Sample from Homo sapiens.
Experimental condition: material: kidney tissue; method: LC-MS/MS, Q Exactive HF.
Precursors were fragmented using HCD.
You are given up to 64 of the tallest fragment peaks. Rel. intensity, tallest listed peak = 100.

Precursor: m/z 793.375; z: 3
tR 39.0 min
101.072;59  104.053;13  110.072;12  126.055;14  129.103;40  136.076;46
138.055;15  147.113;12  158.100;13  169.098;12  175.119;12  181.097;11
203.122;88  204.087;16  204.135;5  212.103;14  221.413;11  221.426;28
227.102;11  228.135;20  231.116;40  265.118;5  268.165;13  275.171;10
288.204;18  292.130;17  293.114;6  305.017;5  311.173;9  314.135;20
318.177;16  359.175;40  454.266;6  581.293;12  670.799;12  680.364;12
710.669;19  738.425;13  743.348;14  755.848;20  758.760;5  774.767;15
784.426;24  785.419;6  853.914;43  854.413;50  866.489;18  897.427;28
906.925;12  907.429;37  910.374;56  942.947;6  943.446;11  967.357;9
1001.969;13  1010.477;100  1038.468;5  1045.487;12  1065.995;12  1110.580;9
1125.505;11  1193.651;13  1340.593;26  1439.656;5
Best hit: MVQPQ(deam)SPVAVSQSKPGC(cam)YDNGK [high, 99%]
Mods: deamidation on Q5 and carbamidomethylation on C17; Calculated mass: 2377.1042 Da; From protein: Fibronectin (FN1, P02751); Protein's organism: Homo sapiens; Precursor neutral mass: 2377.103 Da; Order not fixed by the main ion series: M1-V2, P4-Q5, P7-V8, S11-Q12, P15-D19
Annotated peaks: y19++ = 1010.477; a2 = 203.122; imm. Q = 101.072; y8 = 910.374; y16++ isotope = 854.413; imm. Y = 136.076; y16++ = 853.914; y1-H2O = 129.103; b2 = 231.116; b3 = 359.175; y17++ = 897.427; y12 = 1340.593; y14++ = 755.848; int PQ(deam)S = 314.135; int VQ = 228.135; y3 = 318.177; int PVA = 268.165; imm. M = 104.053; y19-NH3++ = 1001.969; int PQ(deam)SPVA = 581.293; y1 = 147.113; y12++ = 670.799; y20-NH3++ = 1065.995; int PQ(deam) = 227.102; y10 = 1125.505; int PVAVS = 454.266; y13 = 1439.656; y2 = 204.135; y9 = 1038.468